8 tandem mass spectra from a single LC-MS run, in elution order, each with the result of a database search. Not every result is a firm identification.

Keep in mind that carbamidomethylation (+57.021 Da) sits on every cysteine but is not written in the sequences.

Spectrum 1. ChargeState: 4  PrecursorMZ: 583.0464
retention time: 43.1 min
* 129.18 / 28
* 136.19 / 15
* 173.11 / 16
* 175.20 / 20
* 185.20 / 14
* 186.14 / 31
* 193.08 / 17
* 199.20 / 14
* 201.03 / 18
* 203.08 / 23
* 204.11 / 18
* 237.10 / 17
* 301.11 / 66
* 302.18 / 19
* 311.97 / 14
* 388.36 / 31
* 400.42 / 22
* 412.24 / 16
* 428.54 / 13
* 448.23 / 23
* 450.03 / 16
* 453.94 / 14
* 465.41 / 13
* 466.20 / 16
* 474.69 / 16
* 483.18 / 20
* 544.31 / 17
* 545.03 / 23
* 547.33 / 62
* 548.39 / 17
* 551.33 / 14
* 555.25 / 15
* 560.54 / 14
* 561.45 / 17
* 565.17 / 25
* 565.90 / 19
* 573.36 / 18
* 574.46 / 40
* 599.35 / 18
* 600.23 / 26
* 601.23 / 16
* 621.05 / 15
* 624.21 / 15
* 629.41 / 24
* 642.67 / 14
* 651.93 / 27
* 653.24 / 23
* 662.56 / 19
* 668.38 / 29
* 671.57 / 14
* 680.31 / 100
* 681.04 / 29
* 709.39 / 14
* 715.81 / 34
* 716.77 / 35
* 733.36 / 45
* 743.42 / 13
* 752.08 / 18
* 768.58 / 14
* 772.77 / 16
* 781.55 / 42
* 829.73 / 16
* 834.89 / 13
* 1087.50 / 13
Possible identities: {"GKPAQDAVMAGSQEEAELKAAAR picked at isotope +1": "85%", "GKPALDAVM[+15.9949]AGSQEEAELKAAAR": "15%"}
More than one sequence is compatible with the scan.
Share of listed intensity explained: 27%
Matched peaks under the best match: {"680.31": "y13++", "781.55": "y15++", "715.81": "y14++", "186.14": "b2", "388.36": "y4", "668.38": "b7", "651.93": "y12++", "629.41": "y6", "175.20": "y1", "544.31": "y10++", "450.03": "b9++", "671.57": "y13-H2O++ or b20+++", "1087.50": "y10"}

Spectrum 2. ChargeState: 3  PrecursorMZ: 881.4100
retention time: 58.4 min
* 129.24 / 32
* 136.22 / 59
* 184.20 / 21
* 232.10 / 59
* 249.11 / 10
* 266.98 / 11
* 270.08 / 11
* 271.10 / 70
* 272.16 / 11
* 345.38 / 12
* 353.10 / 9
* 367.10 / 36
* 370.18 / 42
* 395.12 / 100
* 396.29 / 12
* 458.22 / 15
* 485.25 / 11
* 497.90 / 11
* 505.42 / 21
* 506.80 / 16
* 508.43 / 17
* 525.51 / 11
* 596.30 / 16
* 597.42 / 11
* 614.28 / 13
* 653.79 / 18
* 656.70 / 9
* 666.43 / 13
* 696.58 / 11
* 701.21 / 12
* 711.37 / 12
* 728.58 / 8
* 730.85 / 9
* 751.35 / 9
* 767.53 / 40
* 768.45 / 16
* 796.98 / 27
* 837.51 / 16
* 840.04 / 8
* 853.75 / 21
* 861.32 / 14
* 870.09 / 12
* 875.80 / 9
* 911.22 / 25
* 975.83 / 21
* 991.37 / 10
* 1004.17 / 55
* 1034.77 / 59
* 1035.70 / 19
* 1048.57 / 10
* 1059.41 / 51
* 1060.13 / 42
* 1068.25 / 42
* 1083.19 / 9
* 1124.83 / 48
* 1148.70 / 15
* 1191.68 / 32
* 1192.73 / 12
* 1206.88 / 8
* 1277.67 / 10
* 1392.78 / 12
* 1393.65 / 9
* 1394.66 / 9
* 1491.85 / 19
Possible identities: {"[+43.0058]-GMYIQGEDIAQSDPDTHHVTSGLK": "85%"}
Share of listed intensity explained: 46%
Matched peaks: {"395.12": "b3", "232.10": "b2", "136.22": "Imm-Y", "1004.17": "y19++", "1124.83": "y21++", "1068.25": "y20++", "367.10": "a3", "1191.68": "y11", "129.24": "y1-H2O", "796.98": "y15++", "911.22": "y17++", "505.42": "y5", "975.83": "y18++", "853.75": "y16++", "653.79": "y12++", "596.30": "y11++", "1192.73": "y11 isotope", "396.29": "b3 isotope", "875.80": "prec-H2O+++"}

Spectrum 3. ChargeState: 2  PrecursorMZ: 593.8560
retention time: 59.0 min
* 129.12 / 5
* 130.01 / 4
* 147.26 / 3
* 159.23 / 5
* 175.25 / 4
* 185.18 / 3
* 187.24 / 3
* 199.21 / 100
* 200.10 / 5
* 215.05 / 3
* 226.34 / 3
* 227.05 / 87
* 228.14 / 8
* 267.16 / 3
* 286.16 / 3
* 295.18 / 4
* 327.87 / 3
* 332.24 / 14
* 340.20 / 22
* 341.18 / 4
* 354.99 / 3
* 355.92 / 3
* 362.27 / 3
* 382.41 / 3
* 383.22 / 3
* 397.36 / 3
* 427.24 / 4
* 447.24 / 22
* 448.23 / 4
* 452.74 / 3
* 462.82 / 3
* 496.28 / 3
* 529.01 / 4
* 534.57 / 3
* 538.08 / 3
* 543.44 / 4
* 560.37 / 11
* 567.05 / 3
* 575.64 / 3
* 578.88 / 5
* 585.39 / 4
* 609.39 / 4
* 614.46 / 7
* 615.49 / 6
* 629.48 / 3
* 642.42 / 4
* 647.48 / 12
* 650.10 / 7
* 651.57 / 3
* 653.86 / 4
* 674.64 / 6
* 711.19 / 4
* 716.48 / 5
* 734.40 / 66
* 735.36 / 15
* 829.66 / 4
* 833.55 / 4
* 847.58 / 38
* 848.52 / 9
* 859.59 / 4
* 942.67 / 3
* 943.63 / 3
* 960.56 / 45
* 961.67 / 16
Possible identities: {"IIIISSIN[+0.9840]GQK": "99%"}
Share of listed intensity explained: 73%
Matched peaks: {"199.21": "a2", "227.05": "b2", "734.40": "y7", "960.56": "y9", "847.58": "y8", "340.20": "b3", "447.24": "y4", "961.67": "y9 isotope", "735.36": "y7 isotope", "332.24": "y3", "647.48": "y6", "560.37": "y5", "848.52": "y8 isotope", "129.12": "y1-H2O", "716.48": "y7-H2O", "609.39": "b6-H2O", "448.23": "y4 isotope", "147.26": "y1", "943.63": "y9-NH3"}

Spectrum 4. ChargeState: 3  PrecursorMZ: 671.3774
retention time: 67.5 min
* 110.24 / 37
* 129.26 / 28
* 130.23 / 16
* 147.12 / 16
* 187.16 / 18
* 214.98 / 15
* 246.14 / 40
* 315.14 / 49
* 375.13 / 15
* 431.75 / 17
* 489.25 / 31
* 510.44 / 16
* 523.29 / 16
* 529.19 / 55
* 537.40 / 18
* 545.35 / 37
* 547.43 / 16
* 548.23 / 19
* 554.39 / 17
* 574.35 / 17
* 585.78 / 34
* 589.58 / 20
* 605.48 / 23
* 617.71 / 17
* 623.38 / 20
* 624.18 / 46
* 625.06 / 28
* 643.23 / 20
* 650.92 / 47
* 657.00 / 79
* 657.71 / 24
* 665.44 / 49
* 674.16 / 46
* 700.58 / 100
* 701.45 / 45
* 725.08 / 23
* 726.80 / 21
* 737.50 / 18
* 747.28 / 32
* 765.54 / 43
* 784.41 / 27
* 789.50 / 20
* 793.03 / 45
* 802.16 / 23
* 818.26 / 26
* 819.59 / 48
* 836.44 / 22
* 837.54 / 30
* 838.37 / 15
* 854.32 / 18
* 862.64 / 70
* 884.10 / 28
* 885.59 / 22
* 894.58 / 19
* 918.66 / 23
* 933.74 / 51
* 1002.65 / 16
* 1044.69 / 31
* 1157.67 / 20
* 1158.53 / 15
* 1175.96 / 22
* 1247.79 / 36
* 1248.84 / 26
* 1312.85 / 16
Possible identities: {"[+43.0058]-TLGLHTVPVTLHPEVEVK": "50%"}
Matched peaks: {"700.58": "y6", "657.00": "b12++", "862.64": "b8", "529.19": "y14+++", "933.74": "b17++", "315.14": "b3", "819.59": "b15++", "674.16": "y12++", "701.45": "y6 isotope", "793.03": "y14++", "765.54": "b7", "246.14": "y2", "110.24": "Imm-H", "1247.79": "y11", "585.78": "y16+++", "837.54": "y7", "884.10": "b16++", "129.26": "y1-H2O", "1248.84": "y11 isotope", "1157.67": "b11-H2O", "537.40": "a5", "737.50": "a7", "431.75": "b8++", "1312.85": "b12", "147.12": "y1", "547.43": "b5-H2O", "838.37": "y7 isotope", "1158.53": "b11-H2O isotope", "375.13": "y3"}

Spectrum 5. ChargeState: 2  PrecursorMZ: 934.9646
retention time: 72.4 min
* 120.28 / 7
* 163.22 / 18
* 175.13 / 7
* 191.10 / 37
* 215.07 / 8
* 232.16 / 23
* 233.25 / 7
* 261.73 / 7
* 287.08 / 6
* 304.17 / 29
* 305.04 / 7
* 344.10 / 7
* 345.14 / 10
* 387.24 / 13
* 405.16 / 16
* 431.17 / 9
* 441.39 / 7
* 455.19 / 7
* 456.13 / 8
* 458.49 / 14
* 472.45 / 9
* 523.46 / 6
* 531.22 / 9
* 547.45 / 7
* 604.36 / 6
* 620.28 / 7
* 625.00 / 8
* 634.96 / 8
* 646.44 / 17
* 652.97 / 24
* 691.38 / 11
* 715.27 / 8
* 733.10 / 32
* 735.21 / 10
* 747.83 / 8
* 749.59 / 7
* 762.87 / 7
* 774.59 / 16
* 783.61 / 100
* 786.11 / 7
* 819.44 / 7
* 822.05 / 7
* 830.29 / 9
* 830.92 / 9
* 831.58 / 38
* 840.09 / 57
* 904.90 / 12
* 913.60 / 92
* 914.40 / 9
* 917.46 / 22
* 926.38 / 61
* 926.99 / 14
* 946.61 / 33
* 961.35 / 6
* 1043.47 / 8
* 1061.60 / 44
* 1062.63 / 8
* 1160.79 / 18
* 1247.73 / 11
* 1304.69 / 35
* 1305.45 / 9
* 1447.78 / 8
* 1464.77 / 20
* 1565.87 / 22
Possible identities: {"[+43.0058]-FITCGSVDDGKSTLIGR": "85%"}
Share of listed intensity explained: 69%
From protein: Sulfate adenylyltransferase subunit 1 (cysN, A9W4X1)
Matched peaks: {"783.61": "y15++", "926.38": "prec-H2O++", "840.09": "y16++", "1061.60": "y10", "831.58": "y8", "191.10": "b1", "1304.69": "y13", "946.61": "y9", "733.10": "y14++", "304.17": "b2", "652.97": "y13++", "232.16": "y2", "1565.87": "y15", "1464.77": "y14", "163.22": "a1", "1160.79": "y11", "646.44": "y6", "774.59": "y7", "405.16": "b3", "458.49": "y4", "387.24": "b3-H2O", "1247.73": "y12", "691.38": "b6-H2O", "345.14": "y3", "531.22": "y10++", "1062.63": "y10 isotope", "1447.78": "y14-NH3", "819.44": "b15++", "547.45": "b4-H2O", "441.39": "y4-NH3", "762.87": "b14++", "120.28": "Imm-F", "175.13": "y1", "604.36": "b5-H2O"}

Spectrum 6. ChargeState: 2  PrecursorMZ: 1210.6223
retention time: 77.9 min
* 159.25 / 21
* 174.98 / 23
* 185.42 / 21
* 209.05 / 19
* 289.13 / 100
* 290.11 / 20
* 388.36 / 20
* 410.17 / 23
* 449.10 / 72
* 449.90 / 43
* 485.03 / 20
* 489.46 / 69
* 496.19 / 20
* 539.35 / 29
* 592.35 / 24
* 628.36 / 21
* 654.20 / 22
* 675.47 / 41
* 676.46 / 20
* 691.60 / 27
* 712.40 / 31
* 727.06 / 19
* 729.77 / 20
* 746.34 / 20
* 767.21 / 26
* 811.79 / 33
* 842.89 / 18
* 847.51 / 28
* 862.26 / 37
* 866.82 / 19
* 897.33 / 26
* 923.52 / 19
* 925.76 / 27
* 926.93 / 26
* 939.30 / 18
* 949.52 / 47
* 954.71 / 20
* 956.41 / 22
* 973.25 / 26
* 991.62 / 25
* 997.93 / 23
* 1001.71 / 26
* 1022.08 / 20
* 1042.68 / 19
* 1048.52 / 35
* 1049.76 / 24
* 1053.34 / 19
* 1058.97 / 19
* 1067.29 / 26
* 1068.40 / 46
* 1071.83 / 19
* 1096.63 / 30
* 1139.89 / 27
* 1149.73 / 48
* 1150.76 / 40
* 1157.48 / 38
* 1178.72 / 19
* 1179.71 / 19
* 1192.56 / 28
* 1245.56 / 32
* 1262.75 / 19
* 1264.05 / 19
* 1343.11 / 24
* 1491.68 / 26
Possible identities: {"AVLEGSATVTEVLTGGSGDSVTVGGR picked at isotope +1": "99%"}
Share of listed intensity explained: 33%
Matched peaks: {"289.13": "y3", "489.46": "y5", "1149.73": "y13", "1068.40": "y23++", "675.47": "y7", "1150.76": "y13 isotope", "1157.48": "b12", "1048.52": "y12", "539.35": "b6-H2O", "847.51": "y9", "991.62": "y11", "174.98": "y1", "628.36": "b7", "676.46": "y7 isotope", "388.36": "y4", "1262.75": "y14"}

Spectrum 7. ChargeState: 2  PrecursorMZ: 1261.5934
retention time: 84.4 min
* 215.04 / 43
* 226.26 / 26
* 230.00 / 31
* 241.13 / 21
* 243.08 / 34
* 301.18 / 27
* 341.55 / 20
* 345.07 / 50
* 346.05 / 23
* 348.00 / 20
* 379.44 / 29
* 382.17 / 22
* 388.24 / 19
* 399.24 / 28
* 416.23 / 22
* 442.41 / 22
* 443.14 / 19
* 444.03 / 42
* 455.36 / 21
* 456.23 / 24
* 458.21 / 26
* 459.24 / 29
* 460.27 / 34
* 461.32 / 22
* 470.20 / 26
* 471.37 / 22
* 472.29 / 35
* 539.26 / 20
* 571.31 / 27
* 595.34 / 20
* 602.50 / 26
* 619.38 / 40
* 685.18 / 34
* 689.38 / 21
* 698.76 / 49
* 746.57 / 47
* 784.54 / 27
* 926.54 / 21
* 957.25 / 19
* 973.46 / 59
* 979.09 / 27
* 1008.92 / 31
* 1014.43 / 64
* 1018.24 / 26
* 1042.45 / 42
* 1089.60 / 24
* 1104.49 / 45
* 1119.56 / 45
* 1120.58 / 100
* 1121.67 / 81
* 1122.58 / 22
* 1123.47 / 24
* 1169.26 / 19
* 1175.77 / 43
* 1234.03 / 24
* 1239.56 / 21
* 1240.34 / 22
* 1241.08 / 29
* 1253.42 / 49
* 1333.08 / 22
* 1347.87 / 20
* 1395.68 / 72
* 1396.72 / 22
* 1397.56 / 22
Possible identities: {"[+43.0058]-EGDVLNLDIDPSTHPAWTGGEQK": "40%"}
Matched peaks: {"1395.68": "y13", "973.46": "y9", "345.07": "b3", "698.76": "y13++", "1175.77": "y22++", "444.03": "b4", "619.38": "y6", "230.00": "b2", "1089.60": "y20++", "1396.72": "y13 isotope", "416.23": "a4", "926.54": "y17++", "539.26": "b5-H2O", "443.14": "y4-H2O"}

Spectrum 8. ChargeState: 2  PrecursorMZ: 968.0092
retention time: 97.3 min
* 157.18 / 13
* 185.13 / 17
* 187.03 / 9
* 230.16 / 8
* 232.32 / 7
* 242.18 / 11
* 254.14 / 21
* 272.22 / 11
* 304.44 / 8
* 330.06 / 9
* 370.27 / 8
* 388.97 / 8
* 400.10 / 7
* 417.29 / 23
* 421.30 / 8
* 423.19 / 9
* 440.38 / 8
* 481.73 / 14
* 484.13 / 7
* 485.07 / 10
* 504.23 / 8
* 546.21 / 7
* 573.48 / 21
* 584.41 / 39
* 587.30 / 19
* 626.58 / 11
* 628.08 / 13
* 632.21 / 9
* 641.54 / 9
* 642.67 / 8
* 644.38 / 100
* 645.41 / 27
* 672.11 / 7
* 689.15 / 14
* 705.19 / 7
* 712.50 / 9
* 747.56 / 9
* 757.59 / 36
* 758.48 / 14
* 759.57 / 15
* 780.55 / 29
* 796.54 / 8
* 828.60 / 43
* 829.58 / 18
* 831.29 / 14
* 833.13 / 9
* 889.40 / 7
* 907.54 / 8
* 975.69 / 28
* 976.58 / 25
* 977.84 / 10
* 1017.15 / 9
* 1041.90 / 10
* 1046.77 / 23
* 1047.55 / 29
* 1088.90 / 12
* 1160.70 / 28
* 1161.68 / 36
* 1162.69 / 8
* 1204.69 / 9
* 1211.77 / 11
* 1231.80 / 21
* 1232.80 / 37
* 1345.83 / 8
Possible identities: {"ALSFNGLAN[+0.9840]AFAIGGINAGR": "60%", "ALSFN[+0.9840]GLANAFAIGGINAGR": "25%"}
The site of the modification is ambiguous.
Matched peaks under the best match: {"644.38": "y7", "828.60": "y9", "1232.80": "y13", "757.59": "y8", "1161.68": "y12", "1160.70": "b12-H2O", "975.69": "y10", "645.41": "y7 isotope", "417.29": "y4", "1046.77": "y11", "573.48": "b6-NH3", "254.14": "b3-H2O", "587.30": "y6", "829.58": "y9 isotope", "185.13": "b2", "758.48": "y8 isotope", "157.18": "a2 or y1-H2O", "272.22": "b3", "626.58": "y7-H2O", "1162.69": "y12 isotope", "1345.83": "y14", "232.32": "y2", "889.40": "b9", "400.10": "y4-NH3"}

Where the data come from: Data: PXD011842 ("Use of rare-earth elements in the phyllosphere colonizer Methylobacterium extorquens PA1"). organism=Methylorubrum extorquens PA1. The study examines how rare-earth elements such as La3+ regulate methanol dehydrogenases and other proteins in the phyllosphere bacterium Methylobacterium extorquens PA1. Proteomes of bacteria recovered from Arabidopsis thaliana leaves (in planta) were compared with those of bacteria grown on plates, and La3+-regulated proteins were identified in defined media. The sample: strain: PA1; material: bacterial cells. The proteins underwent trypsin digestion. Mass spectrometer: Orbitrap Fusion. Fragmentation method: HCD. Fragment m/z values are accurate only to about 0.5.